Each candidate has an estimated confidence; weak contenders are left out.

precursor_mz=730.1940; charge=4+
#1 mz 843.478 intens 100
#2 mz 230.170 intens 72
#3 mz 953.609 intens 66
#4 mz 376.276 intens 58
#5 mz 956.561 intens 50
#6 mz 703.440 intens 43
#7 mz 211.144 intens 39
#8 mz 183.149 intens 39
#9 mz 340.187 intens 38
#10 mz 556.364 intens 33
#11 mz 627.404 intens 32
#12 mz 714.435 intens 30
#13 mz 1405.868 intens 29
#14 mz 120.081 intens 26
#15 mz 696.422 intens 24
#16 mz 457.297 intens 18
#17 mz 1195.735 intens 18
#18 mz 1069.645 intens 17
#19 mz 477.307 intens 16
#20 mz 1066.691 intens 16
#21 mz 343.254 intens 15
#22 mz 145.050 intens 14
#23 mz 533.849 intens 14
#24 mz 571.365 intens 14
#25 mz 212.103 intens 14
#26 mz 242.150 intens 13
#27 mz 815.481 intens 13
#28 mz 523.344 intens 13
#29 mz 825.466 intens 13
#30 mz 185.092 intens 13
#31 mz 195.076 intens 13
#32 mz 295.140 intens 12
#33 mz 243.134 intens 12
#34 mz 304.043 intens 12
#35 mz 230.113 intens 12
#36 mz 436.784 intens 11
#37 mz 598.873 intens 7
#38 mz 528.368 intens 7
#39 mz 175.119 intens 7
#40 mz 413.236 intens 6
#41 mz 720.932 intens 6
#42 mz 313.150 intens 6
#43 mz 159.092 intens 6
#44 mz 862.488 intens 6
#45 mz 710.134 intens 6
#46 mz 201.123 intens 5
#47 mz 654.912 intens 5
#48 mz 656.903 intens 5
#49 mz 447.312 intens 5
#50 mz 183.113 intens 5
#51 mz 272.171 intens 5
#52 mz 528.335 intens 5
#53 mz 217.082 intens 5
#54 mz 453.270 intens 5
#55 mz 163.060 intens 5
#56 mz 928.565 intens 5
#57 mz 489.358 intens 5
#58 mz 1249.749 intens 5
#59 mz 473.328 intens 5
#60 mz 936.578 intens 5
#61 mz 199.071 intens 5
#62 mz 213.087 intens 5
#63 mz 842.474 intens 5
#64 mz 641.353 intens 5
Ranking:
1. (+229.16)-LNVASELIQTTIPLELPQVK(+229.16)PR | high
Modifications: a TMT 6/10/11-plex tag on the N-terminus and a TMT 6/10/11-plex tag on K20 | Calculated monoisotopic mass: 2916.7418 Da | Bonds covered: 15 of 21 | Protein: Cell death regulator Aven (Aven, Q9D9K3) | Organism: Mus musculus
Peak assignments:
m/z 175.12: y1 +R
m/z 272.17: y2 +P
m/z 953.61: y6
m/z 477.31: y6²⁺
m/z 1066.69: y7 +L
m/z 533.85: y7²⁺
m/z 1195.74: y8 +E
m/z 654.91: y9²⁺ +L
m/z 1405.87: y10 +P
m/z 703.44: y10²⁺
m/z 343.25: b1 +(+229.16)-L
m/z 457.30: b2 +N
m/z 556.36: b3 +V
m/z 627.40: b4 +A
m/z 714.44: b5 +S
m/z 843.48: b6 +E
m/z 956.56: b7 +L
m/z 1069.65: b8 +I
m/z 936.58: y6-NH3
m/z 696.42: b5-H2O
m/z 825.47: b6-H2O
m/z 528.37: a3
m/z 815.48: a6
m/z 928.57: a7
m/z 183.15: IP-CO internal
m/z 199.07: SE-H2O internal
m/z 211.14: IP internal
m/z 212.10: QT-H2O internal
m/z 217.08: SE internal
m/z 230.11: QT internal
m/z 242.15: IQ internal
m/z 243.13: EL internal
m/z 340.19: PLE internal
m/z 413.24: TTIP internal
m/z 453.27: IPLE internal
m/z 230.17: whole tag

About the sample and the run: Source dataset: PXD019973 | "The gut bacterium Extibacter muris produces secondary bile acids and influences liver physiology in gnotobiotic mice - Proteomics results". The sample was prepared from Mus musculus. Sample conditions: material: liver. Peptides were generated by digestion with trypsin. The data come from Q Exactive HF.